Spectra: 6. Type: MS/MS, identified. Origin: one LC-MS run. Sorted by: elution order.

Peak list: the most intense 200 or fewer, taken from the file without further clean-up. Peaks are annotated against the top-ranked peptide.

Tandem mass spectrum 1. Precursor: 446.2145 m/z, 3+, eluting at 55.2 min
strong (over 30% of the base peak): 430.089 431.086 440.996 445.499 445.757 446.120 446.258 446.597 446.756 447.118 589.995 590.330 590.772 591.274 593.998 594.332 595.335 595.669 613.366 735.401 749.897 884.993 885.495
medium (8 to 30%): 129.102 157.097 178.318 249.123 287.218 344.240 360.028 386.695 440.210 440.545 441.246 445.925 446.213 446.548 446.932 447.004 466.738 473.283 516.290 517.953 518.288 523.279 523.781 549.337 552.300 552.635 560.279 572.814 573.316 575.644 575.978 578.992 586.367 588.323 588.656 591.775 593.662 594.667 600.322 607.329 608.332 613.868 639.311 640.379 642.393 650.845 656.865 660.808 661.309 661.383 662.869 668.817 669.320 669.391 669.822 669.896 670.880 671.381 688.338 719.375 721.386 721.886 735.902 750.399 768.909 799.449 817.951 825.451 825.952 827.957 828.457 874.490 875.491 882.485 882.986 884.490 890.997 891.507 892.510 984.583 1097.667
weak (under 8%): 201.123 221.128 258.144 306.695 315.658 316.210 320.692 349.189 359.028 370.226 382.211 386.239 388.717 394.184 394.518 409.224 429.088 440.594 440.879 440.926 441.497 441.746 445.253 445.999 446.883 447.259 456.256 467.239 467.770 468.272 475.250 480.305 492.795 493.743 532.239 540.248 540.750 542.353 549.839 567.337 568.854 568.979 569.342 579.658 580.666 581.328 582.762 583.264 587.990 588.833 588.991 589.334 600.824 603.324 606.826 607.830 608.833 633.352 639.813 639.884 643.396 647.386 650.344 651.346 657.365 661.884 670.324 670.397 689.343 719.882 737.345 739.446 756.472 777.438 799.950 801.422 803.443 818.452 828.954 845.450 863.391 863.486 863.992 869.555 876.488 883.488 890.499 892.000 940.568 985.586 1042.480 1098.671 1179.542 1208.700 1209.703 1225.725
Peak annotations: 440.210 y7++; 540.248 y9++ +AE; 590.772 y10++ +T; 394.184 y10+++; 863.391 z7; 532.239 z9++ +AE; 582.762 z10++ +T; 157.097 b2 +GV; 258.144 b3 +T; 475.250 c5; 737.345 c7 +DF; 1042.480 c10 +TGF; 1179.542 c11 +H; 129.102 a2; 446.213 precursor+++; 668.817 precursor++; 394.518 y10+++ 13C; 446.548 precursor+++ 13C; 446.883 precursor+++ 13C2; 540.750 y9++ 13C; 583.264 z10++ 13C; 591.274 y10++ 13C; 591.775 y10++ 13C2
First choice: GVTAEDFTGFHR (high)
Modifications: none; Calculated monoisotopic mass: 1335.6208 Da; Residues the ladder does not order: G1-V2, A4-E5, D6-F7, T8-F10
Probably mixed in: LRGEIAVLDIQDEKGK/4 at m/z 446.75, with 456.256 b4; 569.342 b5; 640.379 b6; 739.446 b7; 1208.700 b11

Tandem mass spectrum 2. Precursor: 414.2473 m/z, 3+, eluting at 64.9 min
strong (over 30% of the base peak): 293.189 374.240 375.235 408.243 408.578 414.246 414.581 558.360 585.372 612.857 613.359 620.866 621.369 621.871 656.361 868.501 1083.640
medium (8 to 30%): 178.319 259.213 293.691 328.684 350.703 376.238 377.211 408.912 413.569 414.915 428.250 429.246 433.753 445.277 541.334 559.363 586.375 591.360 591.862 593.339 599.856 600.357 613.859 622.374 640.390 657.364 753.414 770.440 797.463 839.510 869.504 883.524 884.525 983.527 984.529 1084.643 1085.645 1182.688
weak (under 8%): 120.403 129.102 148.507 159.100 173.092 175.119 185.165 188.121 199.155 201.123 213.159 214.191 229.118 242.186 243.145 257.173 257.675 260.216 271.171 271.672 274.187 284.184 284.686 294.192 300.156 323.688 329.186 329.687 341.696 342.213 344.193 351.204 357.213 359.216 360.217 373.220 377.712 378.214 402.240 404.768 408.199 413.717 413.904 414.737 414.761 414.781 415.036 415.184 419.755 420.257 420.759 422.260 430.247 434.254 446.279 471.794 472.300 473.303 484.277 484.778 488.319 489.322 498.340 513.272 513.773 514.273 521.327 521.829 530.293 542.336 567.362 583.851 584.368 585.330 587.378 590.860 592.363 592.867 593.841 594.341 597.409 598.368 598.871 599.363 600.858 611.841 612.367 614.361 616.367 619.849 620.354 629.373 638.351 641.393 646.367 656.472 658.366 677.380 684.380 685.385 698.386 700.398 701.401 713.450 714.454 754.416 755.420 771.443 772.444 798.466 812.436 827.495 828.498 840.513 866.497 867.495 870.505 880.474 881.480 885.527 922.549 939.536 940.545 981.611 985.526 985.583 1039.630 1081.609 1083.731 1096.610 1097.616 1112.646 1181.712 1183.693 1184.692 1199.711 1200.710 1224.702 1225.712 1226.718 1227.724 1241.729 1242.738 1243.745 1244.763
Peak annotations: 175.119 y1 +R; 274.187 y2 +V; 375.235 y3 +T; 188.121 y3++; 488.319 y4 +L; 585.372 y5 +P; 293.189 y5++; 700.398 y6 +D; 350.703 y6++; 884.525 y8 +AL; 159.100 z1 +R; 359.216 z3 +TV; 472.300 z4 +L; 684.380 z6 +DP; 797.463 z7 +L; 868.501 z8 +A; 983.527 z9 +D; 1096.610 z10 +I; 242.186 b2 +KI; 357.213 b3 +D; 428.250 b4 +A; 541.334 b5 +L; 271.171 b5++; 656.361 b6 +D; 328.684 b6++; 753.414 b7 +P; 377.211 b7++; 866.497 b8 +L; 433.753 b8++; 484.277 b9++ +T; 259.213 c2 +KI; 374.240 c3 +D; 445.277 c4 +A; 558.360 c5 +L; 770.440 c7 +DP; 883.524 c8 +L; 1083.640 c10 +TV; 567.362 y5-H2O; 284.184 y5-H2O++; 341.696 y6-H2O++; 685.385 z6+H; 798.466 z7+H; 869.504 z8+H; 984.529 z9+H; 1097.616 z10+H; 638.351 b6-H2O; 214.191 a2; 408.243 precursor-H2O+++; 414.246 precursor+++; 620.866 precursor++; 201.123 internal TV; 229.118 internal ID; 300.156 internal IDA; 415.184 internal DALD; 260.216 c2 13C; 271.672 b5++ 13C; 284.686 y5-H2O++ 13C; 293.691 y5++ 13C; 294.192 y5++ 13C2; 329.186 b6++ 13C; 329.687 b6++ 13C2; 351.204 y6++ 13C; 360.217 z3 13C; 376.238 y3 13C; 377.712 b7++ 13C; 378.214 b7++ 13C2; 408.578 precursor-H2O+++ 13C; 408.912 precursor-H2O+++ 13C2; 414.581 precursor+++ 13C; 434.254 b8++ 13C; 446.279 c4 13C; 473.303 z4 13C; 484.778 b9++ 13C; 489.322 y4 13C; 542.336 b5 13C; 559.363 c5 13C; 586.375 y5 13C; 587.378 y5 13C2; 657.364 b6 13C; 658.366 b6 13C2; 701.401 y6 13C; 754.416 b7 13C; 755.420 b7 13C2; 771.443 c7 13C; 772.444 c7 13C2; 867.495 b8 13C; 870.505 z8+H 13C; 885.527 y8 13C; 985.526 z9+H 13C; 1084.643 c10 13C; 1085.645 c10 13C2
First choice: KIDALDPLTVR (very high)
Modifications: none; Calculated monoisotopic mass: 1239.7187 Da; Residues the ladder does not order: none

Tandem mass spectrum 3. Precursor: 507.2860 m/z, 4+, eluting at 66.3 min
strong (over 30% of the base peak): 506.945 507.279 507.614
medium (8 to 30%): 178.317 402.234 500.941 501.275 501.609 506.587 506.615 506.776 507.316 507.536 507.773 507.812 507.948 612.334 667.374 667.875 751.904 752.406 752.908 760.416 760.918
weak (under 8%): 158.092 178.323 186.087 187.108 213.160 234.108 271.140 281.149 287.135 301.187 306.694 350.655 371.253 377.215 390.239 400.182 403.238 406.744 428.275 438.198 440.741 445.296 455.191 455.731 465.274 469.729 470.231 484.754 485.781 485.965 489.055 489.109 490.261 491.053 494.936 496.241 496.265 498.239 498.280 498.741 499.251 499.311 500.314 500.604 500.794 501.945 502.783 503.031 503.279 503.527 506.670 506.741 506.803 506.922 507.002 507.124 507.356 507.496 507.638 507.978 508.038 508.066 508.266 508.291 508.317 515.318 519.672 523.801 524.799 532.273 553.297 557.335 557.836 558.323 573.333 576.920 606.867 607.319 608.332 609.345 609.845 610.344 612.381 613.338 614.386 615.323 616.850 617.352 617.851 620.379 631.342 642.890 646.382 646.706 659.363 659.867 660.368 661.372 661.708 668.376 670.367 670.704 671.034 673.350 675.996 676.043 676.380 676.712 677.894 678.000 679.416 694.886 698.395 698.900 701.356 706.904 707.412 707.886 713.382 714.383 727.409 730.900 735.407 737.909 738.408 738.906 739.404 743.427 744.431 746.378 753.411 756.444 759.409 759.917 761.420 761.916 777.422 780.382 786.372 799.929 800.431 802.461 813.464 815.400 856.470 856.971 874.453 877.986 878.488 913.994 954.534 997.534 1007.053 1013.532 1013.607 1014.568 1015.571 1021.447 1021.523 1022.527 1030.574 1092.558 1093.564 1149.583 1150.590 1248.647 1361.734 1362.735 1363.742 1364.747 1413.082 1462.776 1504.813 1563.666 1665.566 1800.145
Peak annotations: 532.273 y5; 631.342 y6 +V; 615.323 z6; 815.400 z8 +AE; 677.894 z13++; 735.407 z14++ +D; 799.929 z15++ +E; 856.470 z16++ +L; 698.395 b13++; 558.323 c5; 465.274 c8++ +DKK; 500.794 c9++ +A; 557.335 c10++ +I; 606.867 c11++ +V; 706.904 c13++ +AE; 756.444 c14++ +V; 813.464 c15++ +N; 877.986 c16++ +E; 609.345 c17+++ +A; 428.275 c4-H; 502.783 precursor-H2O++++; 503.031 precursor-NH3++++; 676.043 precursor+++; 503.279 precursor-NH3++++ 13C; 503.527 precursor-NH3++++ 13C2; 557.836 c10++ 13C; 676.380 precursor+++ 13C; 676.712 precursor+++ 13C2; 698.900 b13++ 13C; 707.412 c13++ 13C; 800.431 z15++ 13C; 856.971 z16++ 13C; 878.488 c16++ 13C
First choice: AINLEDKKAIVAEVNEAAK (high)
Modifications: none; Calculated monoisotopic mass: 2025.1106 Da; Residues the ladder does not order: A1-N3, A12-E13, A18-K19

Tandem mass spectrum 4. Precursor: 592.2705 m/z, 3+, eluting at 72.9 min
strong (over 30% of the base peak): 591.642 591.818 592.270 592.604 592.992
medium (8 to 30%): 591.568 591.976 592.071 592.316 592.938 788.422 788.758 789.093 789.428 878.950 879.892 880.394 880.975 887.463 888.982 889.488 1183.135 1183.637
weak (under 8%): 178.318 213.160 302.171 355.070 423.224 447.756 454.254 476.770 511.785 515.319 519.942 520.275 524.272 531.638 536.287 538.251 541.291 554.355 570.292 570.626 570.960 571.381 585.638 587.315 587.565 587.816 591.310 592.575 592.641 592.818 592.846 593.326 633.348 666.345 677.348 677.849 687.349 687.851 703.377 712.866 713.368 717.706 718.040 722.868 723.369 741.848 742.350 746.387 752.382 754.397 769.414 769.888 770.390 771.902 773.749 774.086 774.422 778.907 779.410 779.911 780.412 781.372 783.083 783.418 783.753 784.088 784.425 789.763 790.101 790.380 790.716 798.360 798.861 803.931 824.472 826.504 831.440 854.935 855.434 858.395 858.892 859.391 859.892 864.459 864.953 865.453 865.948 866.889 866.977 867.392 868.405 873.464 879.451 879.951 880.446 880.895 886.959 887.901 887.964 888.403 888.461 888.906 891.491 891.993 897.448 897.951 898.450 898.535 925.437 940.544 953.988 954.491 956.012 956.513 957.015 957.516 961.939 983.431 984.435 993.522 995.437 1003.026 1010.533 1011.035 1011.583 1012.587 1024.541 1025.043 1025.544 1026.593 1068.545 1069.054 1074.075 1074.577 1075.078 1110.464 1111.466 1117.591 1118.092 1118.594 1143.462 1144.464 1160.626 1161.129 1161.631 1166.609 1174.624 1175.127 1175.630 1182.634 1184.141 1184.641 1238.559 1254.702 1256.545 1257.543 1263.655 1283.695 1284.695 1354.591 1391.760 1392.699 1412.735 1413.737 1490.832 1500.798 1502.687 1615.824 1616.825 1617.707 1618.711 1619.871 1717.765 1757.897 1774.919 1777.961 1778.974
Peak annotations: 536.287 y4; 741.848 y12++; 633.348 z5; 995.437 z8 +SDC(+57.02); 1110.464 z9 +D; 1238.559 z10 +K; 798.360 z13++ +EID; 423.224 c3 +YEI; 538.251 c4 +D; 666.345 c5 +K; 781.372 c6 +D; 983.431 c8 +SD; 1143.462 c9 +C(+57.02); 1256.545 c10 +L; 1502.687 c12 +FV; 1617.707 c13 +D; 1111.466 z9+H; 1354.591 z11+H; 867.392 c7-H; 592.270 precursor+++; 887.901 precursor++; 592.604 precursor+++ 13C; 742.350 y12++ 13C; 798.861 z13++ 13C; 888.403 precursor++ 13C; 888.906 precursor++ 13C2; 984.435 c8 13C; 1144.464 c9 13C; 1257.543 c10 13C; 1618.711 c13 13C
First choice: YEIDKDSDC(+57.02)LFVDR (high)
Modifications: carbamidomethylation on C9; Calculated monoisotopic mass: 1773.7880 Da; Residues the ladder does not order: S7-D8, F11-V12

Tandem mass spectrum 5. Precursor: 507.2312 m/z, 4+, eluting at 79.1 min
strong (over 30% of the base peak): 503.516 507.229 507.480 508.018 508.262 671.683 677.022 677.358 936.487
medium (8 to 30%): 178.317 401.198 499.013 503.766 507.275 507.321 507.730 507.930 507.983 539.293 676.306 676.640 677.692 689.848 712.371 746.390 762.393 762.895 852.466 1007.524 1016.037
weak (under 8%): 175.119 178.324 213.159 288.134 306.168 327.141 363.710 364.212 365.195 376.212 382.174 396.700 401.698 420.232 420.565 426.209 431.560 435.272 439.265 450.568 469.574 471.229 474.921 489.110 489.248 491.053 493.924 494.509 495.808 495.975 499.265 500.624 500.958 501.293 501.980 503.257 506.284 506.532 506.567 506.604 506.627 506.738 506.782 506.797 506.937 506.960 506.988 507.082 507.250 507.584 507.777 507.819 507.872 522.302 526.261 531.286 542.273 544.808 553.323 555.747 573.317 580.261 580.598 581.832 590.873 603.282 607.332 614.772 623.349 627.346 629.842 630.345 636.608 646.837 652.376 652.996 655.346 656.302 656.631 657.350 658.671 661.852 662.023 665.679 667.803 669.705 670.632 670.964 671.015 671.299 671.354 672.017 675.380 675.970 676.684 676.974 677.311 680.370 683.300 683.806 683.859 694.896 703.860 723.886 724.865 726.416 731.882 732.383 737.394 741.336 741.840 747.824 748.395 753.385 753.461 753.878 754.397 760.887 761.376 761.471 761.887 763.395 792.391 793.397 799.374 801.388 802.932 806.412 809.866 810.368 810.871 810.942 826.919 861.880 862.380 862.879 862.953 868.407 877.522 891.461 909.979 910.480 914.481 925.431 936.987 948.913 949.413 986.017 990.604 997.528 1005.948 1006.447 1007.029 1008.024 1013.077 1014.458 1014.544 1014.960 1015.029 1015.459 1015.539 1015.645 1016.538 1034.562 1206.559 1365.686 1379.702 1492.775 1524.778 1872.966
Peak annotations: 580.261 y14+++; 614.772 z10++; 683.300 z11++ +H; 747.824 z12++ +E; 861.880 z14++ +LD; 288.134 b2 +TW; 799.374 c6; 603.282 c10++; 741.336 c12++ +EF; 809.866 c13++ +H; 948.913 c15++ +DY; 507.229 precursor++++; 675.970 precursor+++; 580.598 y14+++ 13C; 683.806 z11++ 13C; 741.840 c12++ 13C; 810.368 c13++ 13C; 810.871 c13++ 13C2; 862.380 z14++ 13C; 862.879 z14++ 13C2; 949.413 c15++ 13C
First choice: TWLDEHGVSYEFHDYK (high)
Modifications: none; Calculated monoisotopic mass: 2024.8905 Da; Residues the ladder does not order: T1-W2, L3-D4, G7-Y10, E11-F12, D14-Y15
Probably mixed in: HGDVILKPLDGM(+15.99)GGTSIFR/4 at m/z 508.02, with 175.119 y1; 435.272 y3; 522.302 y4; 623.349 y5; 680.370 y6; 737.394 y7

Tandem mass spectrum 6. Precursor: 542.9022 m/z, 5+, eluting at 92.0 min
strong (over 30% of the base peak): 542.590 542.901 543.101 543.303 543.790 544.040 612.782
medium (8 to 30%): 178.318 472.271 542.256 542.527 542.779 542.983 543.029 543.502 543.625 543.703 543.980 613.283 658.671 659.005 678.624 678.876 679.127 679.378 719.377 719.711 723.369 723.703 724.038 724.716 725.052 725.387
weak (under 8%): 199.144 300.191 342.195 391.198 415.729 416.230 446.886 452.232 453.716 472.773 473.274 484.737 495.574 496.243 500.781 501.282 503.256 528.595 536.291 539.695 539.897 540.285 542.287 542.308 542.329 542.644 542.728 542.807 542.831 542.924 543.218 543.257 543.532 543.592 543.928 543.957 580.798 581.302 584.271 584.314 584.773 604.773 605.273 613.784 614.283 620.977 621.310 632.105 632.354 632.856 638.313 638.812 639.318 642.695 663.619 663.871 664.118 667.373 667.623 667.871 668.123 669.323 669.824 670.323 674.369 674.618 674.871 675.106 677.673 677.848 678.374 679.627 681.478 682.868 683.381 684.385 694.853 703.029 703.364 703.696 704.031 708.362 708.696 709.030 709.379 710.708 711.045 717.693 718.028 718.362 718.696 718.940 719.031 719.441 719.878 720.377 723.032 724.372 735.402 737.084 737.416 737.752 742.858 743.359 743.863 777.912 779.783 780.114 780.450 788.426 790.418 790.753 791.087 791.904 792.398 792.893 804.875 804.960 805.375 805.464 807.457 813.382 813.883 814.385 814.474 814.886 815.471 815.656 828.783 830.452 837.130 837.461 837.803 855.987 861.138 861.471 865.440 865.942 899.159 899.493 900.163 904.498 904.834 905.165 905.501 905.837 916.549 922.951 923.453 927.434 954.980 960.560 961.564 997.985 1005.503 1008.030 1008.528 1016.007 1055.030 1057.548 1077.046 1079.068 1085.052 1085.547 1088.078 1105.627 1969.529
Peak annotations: 681.478 z6; 718.940 z13++; 804.960 z15++ +GD; 737.084 z21+++; 779.783 z22+++ +K; 837.130 z24+++ +DG; 503.256 c5; 788.426 c8 +LTA; 452.232 c9++ +D; 580.798 c12++ +VTG; 638.313 c13++ +D; 694.853 c14++ +L; 1016.007 c20++; 790.418 c23+++ +KPI; 861.138 c25+++ +LV; 484.737 b10-NH3++; 542.901 precursor^5; 678.374 precursor++++; 581.302 c12++ 13C; 638.812 c13++ 13C; 639.318 c13++ 13C2; 678.624 precursor++++ 13C; 678.876 precursor++++ 13C2; 679.127 precursor++++ 13C3; 719.441 z13++ 13C; 780.114 z22+++ 13C; 780.450 z22+++ 13C2; 790.753 c23+++ 13C; 791.087 c23+++ 13C2; 805.464 z15++ 13C; 837.461 z24+++ 13C; 837.803 z24+++ 13C2; 861.471 c25+++ 13C
First choice: NADGKLTADVTGDLTFHGVTKPILVK (high)
Modifications: none; Calculated monoisotopic mass: 2709.4701 Da; Residues the ladder does not order: N1-A2, D3-G4, L6-A8, V10-T11, T15-T20, K21-I23, L24-V25

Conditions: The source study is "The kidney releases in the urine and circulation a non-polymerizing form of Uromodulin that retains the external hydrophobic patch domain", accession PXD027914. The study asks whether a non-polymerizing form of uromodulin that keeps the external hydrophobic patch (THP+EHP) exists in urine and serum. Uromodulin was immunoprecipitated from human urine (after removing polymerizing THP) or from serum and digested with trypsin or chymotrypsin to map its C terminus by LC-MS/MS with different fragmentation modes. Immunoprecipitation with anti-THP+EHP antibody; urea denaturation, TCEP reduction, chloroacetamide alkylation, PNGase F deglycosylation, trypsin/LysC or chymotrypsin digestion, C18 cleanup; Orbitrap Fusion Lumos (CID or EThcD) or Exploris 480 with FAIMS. Sample conditions: organism: Homo sapiens; method: Orbitrap Fusion Lumos, trypsin digest, EThcD. Digested with trypsin. Fragmentation by EThcD.